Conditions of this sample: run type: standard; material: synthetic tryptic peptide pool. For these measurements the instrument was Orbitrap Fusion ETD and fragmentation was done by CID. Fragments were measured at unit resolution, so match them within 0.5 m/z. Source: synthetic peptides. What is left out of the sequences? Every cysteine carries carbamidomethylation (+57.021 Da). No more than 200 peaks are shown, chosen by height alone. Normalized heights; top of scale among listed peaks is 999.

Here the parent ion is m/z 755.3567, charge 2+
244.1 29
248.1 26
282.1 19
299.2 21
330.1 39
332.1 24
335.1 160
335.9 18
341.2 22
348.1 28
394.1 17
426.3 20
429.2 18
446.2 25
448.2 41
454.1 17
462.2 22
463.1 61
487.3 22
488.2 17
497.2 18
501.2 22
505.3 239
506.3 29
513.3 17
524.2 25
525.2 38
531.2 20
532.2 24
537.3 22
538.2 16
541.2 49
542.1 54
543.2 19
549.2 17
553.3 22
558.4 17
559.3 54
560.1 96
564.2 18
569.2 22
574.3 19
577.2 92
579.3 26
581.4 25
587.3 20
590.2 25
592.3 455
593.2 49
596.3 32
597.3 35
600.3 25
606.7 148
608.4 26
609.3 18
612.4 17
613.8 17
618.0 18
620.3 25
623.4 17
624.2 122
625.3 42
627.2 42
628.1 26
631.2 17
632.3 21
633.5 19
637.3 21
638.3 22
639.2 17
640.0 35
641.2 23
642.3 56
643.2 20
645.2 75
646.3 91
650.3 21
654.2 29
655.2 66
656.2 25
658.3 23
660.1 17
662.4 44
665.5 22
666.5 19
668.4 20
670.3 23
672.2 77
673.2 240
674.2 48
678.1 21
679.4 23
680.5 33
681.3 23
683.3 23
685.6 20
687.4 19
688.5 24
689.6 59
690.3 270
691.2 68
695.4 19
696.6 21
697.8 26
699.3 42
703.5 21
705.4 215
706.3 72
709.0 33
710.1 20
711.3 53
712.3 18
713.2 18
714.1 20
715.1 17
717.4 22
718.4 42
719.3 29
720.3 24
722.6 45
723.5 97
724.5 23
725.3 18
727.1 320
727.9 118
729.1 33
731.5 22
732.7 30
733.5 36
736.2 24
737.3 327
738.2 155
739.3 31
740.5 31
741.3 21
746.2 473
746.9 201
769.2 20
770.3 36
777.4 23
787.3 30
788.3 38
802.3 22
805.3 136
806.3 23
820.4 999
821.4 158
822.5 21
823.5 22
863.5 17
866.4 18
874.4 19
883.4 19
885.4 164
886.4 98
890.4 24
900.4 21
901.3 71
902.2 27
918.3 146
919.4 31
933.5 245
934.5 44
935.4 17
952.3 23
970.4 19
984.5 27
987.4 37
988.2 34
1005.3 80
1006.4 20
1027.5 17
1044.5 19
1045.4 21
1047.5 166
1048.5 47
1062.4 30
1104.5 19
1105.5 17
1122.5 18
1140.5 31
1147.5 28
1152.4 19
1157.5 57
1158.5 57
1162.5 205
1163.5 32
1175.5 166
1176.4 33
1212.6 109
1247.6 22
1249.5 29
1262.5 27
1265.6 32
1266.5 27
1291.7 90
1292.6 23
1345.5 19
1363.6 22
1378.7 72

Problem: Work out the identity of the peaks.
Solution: 820.4 is y8; 746.2 is prec-H2O++; 592.3 is y6; 690.3 is b6; 933.5 is y9; 673.2 is b6-NH3; 505.3 is y5; 705.4 is y7; 1162.5 is y11; 1175.5 is b11; 1047.5 is y10; 335.1 is y3; 821.4 is y8 13C; 918.3 is b8; 805.3 is b7; 560.1 is b5-NH3; 577.2 is b5; 646.3 is y12++; 1291.7 is y12; 1005.3 is b9; 706.3 is y7 13C; 1378.7 is y13; 901.3 is b8-NH3; 691.2 is b6 13C; 463.1 is b4; 1157.5 is b11-H2O; 559.3 is b5-H2O; 593.2 is y6 13C; 674.2 is b6-NH3 13C; 1048.5 is y10 13C; 934.5 is y9 13C; 448.2 is y4; 330.1 is b3-H2O; 788.3 is b7-NH3; 987.4 is b9-H2O; 1176.4 is b11 13C; 1163.5 is y11 13C; 919.4 is b8 13C; 787.3 is b7-H2O; 1062.4 is b10; 506.3 is y5 13C; 348.1 is b3; 1262.5 is b12; 902.2 is b8-NH3 13C; 248.1 is y2; 806.3 is b7 13C; 1292.6 is y12 13C; 1363.6 is b13; 487.3 is y5-H2O; 900.4 is b8-H2O; 1045.4 is b10-NH3; 1006.4 is b9 13C

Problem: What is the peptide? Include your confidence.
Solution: MSEDNIDLSGLSTK
Match probability: 99%